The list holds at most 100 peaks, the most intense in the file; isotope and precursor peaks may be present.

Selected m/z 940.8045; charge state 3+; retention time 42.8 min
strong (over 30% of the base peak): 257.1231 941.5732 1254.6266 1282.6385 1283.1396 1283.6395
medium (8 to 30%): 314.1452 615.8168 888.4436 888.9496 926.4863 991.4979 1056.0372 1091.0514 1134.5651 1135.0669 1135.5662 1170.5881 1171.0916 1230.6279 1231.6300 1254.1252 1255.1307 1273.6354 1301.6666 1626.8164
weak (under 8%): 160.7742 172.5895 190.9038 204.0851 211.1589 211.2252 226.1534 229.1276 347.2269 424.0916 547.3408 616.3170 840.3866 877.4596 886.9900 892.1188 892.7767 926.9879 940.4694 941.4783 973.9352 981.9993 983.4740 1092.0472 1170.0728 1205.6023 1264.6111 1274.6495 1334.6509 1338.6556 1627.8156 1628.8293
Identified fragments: y26²⁺ 13C (1283.1396), y26²⁺ (1282.6385), y26²⁺ 13C2 (1283.6395), b2 (257.1231), y25²⁺ 13C (1254.6266), y22²⁺ 13C (1135.0669), y12 (1230.6279), y22²⁺ (1134.5651), y25²⁺ 13C2 (1255.1307), y25²⁺ (1254.1252), b3 (314.1452), y18²⁺ (926.4863), y21²⁺ (1091.0514), y12 13C (1231.6300), y22²⁺ 13C2 (1135.5662), y9 (991.4979), y12²⁺ (615.8168), y16 (1626.8164), y13 (1301.6666), y18²⁺ 13C (926.9879), y12²⁺ 13C (616.3170), y8 (877.4596), y16 13C (1627.8156), b9 (840.3866), int(PK) (226.1534), y3 (347.2269), y16 13C2 (1628.8293), y24²⁺ (1205.6023), y5 (547.3408), y23²⁺ (1170.0728), y19-H2O²⁺ (981.9993), a2 (229.1276)
Peptide candidates:
  [+57.0215]-AQGPAASAEEPKPVEAPAANSDQTVTVK, 70%
  another sequence or form, 30%

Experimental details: The sample analysed here came from Homo sapiens. The protease used was trypsin. Peptides were fragmented with HCD and the spectra were recorded on Orbitrap Fusion Lumos.